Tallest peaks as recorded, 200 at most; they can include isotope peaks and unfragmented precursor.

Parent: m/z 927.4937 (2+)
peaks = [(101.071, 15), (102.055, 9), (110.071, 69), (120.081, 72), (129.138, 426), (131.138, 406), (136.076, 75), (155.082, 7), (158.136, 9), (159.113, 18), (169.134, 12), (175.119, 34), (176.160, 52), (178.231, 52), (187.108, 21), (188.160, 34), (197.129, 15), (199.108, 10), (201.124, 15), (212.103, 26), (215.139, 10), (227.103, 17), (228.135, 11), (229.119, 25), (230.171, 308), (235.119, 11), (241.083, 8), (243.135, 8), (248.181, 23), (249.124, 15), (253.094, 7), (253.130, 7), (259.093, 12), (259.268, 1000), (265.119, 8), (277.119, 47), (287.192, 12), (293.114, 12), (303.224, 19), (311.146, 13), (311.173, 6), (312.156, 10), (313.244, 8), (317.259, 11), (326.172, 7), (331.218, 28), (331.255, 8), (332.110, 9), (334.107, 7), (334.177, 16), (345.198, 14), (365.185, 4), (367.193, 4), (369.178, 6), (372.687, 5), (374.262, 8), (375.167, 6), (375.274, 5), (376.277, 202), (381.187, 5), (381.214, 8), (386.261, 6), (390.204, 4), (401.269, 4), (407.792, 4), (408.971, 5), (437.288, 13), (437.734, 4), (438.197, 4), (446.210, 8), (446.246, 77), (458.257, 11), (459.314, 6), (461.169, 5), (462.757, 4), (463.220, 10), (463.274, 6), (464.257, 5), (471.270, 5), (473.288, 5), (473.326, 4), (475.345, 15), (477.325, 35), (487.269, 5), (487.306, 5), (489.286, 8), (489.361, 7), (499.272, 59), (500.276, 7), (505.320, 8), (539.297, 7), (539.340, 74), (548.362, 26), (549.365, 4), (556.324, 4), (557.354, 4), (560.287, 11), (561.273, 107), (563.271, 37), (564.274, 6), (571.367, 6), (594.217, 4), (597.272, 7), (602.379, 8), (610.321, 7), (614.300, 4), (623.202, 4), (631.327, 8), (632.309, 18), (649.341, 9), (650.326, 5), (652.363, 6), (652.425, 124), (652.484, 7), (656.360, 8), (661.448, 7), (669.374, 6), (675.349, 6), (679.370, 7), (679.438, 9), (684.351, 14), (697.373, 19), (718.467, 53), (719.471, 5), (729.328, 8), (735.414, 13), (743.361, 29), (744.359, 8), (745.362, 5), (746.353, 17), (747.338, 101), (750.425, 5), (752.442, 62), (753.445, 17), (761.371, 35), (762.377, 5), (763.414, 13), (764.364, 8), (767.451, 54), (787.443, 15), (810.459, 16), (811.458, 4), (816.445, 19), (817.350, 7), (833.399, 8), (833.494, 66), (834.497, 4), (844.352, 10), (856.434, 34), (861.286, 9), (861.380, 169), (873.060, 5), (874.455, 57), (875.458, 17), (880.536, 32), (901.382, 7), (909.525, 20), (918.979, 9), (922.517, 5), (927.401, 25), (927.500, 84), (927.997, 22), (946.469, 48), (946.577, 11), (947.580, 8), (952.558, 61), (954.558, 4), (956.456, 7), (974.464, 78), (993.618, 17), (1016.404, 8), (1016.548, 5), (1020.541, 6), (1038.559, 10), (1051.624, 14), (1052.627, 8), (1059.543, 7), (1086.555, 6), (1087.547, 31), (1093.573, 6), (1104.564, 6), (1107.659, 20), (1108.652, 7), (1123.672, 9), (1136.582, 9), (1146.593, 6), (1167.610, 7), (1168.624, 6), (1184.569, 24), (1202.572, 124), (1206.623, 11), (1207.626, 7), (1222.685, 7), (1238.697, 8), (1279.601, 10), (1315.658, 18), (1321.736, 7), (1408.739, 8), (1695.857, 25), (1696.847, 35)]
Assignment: [TMT6plex]-TDN[Deamidated]ADNLIDLYK[TMT6plex]
Confidence: 0.98
Elemental formula: C76[13C]8H134N16[15N]2O28; Calculated mass: 1852.9824 Da; Mass error: -5.2 ppm; Cleavages seen: 11 of 11; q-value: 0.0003; Organism: Bacillus subtilis; Observed mass: 1852.973 Da
Fragment annotation: 129.14 is reporter; 131.14 is reporter; 136.08 is immonium Y; 230.17 is whole tag; 303.22 is a1; 331.22 is b1; 376.28 is y1; 446.25 is b2; 539.34 is y2; 561.27 is b3; 614.30 is b4-H2O; 632.31 is b4; 652.43 is y3; 729.33 is b5-H2O; 747.34 is b5; 750.43 is y4-NH3; 767.45 is y4; 844.35 is b6-NH3; 861.38 is b6; 880.54 is y5; 918.98 is p-NH3^2; 927.50 is p^2; 928.00 is p^2 iso1; 946.47 is a7; 956.46 is b7-H2O; 974.46 is b7; 993.62 is y6; 1087.55 is b8; 1107.66 is y7; 1184.57 is b9-H2O; 1202.57 is b9; 1222.69 is y8; 1315.66 is b10

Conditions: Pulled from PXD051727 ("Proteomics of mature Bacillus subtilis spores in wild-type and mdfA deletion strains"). This one is from Bacillus subtilis PY79. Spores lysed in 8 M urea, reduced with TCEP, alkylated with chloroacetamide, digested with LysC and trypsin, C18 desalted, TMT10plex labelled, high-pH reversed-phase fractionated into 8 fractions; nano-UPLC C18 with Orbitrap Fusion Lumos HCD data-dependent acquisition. Proteins were subjected to digestion with trypsin.